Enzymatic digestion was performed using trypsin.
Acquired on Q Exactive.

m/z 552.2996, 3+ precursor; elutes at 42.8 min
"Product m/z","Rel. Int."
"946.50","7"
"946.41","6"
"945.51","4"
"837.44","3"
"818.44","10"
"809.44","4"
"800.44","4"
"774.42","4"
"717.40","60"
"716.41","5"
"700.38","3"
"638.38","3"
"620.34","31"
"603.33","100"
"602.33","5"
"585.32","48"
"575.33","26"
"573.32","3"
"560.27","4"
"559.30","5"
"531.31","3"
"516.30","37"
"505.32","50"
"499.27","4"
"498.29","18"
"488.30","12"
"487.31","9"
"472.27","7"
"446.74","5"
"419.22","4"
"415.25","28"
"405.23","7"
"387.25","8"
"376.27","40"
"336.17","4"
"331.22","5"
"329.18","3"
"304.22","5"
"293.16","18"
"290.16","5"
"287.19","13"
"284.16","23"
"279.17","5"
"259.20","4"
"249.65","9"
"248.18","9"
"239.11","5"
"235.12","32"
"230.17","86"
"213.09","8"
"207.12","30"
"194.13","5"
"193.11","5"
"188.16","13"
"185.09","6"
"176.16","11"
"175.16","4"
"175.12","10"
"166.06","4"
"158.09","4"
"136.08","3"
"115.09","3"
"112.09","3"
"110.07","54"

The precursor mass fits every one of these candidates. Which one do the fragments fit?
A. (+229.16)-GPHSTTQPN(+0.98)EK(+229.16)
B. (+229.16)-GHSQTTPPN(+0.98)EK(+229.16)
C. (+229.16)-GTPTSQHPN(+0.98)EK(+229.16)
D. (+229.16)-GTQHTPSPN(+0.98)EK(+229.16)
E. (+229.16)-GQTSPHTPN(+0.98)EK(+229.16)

Candidate E: (+229.16)-GQTSPHTPN(+0.98)EK(+229.16).

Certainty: 99%
Ions assigned: 110.07: imm(H); 185.09: internal SP; 207.12: internal PH-CO; 213.09: internal PN(+0.98); 230.17: tag ion; 235.12: internal PH; 239.11: internal HT; 259.20: a(1)+; 287.19: b(1)+; 336.17: internal PHT; 376.27: y(1)+; 387.25: a(2)+; 415.25: b(2)+; 419.22: b(6)++; 487.31: y(2)-H2O+; 488.30: a(3)+; 498.29: b(3)-H2O+; 499.27: b(3)-NH3+; 505.32: y(2)+; 516.30: b(3)+; 575.33: a(4)+; 585.32: b(4)-H2O+; 602.33: y(3)-H2O+; 603.33: b(4)+; 620.34: y(3)+; 700.38: b(5)+; 717.40: y(4)+; 800.44: y(5)-H2O+; 809.44: a(6)+; 818.44: y(5)+; 837.44: b(6)+